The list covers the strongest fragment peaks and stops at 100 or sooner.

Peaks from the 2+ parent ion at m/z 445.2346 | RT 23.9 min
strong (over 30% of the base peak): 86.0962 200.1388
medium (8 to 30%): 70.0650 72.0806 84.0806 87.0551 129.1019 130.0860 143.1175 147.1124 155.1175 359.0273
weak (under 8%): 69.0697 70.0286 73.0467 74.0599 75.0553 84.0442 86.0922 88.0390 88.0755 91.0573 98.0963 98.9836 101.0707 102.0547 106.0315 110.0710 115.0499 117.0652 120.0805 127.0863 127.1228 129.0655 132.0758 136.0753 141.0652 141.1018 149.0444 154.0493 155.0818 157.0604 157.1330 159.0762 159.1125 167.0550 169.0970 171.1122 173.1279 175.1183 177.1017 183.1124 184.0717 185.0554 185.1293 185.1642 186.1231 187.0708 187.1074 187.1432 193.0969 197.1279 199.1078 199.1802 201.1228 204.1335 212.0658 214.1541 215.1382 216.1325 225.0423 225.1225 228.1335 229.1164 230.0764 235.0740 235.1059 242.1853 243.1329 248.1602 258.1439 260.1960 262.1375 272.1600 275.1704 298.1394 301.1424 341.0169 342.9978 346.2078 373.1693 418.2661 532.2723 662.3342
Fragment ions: no ion series assigned
Peptide call: unidentified

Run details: The digesting enzyme was trypsin. Fragmentation mode: HCD.